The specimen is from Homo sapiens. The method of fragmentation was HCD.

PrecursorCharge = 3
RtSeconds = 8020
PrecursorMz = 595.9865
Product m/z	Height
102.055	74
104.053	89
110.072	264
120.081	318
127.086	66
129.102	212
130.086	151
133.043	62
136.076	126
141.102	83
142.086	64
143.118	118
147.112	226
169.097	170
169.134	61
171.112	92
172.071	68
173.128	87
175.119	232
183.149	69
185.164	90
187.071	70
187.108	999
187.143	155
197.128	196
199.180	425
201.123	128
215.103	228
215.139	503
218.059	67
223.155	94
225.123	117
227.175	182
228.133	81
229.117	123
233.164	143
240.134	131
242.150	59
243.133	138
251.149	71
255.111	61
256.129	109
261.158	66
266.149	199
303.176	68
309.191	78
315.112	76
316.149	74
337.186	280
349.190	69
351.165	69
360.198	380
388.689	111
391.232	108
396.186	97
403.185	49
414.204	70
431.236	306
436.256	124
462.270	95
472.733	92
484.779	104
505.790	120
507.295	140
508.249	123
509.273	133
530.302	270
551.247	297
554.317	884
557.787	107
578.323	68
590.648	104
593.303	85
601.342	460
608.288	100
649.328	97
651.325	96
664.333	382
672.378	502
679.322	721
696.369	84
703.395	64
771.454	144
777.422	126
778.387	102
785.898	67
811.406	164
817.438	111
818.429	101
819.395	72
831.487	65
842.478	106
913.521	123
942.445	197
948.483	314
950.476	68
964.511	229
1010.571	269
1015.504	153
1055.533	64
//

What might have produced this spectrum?
C[Carbamidomethyl]GPPPVAPPAAVAAVAGGAR (prob. 99%)

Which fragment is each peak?
133.043 (a1); 175.119 (y1); 218.059 (b2); 228.133 (VAG internal); 240.134 (PAA internal); 242.150 (AAV internal); 266.149 (APP internal); 303.176 (y3); 315.112 (b3); 337.186 (APPA internal); 360.198 (y4); 391.232 (PPPV internal); 431.236 (y5); 436.256 (PPAAV internal); 462.270 (PPPVA internal); 505.790 (y12²⁺); 507.295 (PPAAVA internal); 530.302 (y6); 554.317 (y13²⁺); 601.342 (y7); 608.288 (b6); 651.325 (a7); 672.378 (y8); 679.322 (b7); 771.454 (y9); 842.478 (y10); 913.521 (y11); 1010.571 (y12); 1015.504 (b11)

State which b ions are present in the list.
b2, b3, b6, b7 and b11.